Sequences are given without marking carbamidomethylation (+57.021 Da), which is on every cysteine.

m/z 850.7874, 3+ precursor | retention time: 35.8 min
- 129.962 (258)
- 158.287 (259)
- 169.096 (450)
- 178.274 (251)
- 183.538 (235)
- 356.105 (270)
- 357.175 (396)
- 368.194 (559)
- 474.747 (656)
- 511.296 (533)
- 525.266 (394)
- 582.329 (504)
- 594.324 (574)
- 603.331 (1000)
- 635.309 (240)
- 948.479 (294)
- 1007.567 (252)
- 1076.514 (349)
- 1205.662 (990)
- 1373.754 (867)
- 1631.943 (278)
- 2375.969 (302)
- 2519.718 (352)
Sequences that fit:
1. PAAQPGNVNVAGTPAPTGTPAVAPAAPR, 90%
Modified residues: none; Elemental formula: C111H180N34O35; Theoretical neutral mass: 2549.3350 Da; Precursor mass error: +2.1 ppm; Backbone bonds with an ion: 8 of 27; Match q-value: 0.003; Source protein: 26S proteasome non-ATPase regulatory subunit 2 (rpn-1, Q9GZH5); Species: Caenorhabditis elegans; Measured neutral mass: 2549.340 Da; Residues the ladder does not order: P1-A2, A3-Q4, P5-V10, A11-T13, P14-A15, P16-T17, G18-V22, P24-R28
Annotation:
m/z 511.30: y5
m/z 582.33: y6
m/z 1007.57: y11
m/z 1205.66: y13
m/z 603.33: y13 2+
m/z 1373.75: y15
m/z 169.10: b2
m/z 368.19: b4
m/z 948.48: b10
m/z 594.32: y13-H2O 2+
m/z 357.18: internal PTGT
m/z 525.27: internal PAPTGT

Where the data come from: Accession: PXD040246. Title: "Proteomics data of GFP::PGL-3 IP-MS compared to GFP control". The sample was taken from Caenorhabditis elegans. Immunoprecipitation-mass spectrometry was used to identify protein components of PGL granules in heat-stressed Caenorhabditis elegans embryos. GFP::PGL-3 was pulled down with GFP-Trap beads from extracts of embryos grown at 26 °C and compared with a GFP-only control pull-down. Sample details: material: embryos; treatment: heat stress (26 °C); extract: GFP-Trap immunoprecipitation. The peptides result from digestion with trypsin. Fragment spectra were generated by HCD and measured on Orbitrap Exploris 480.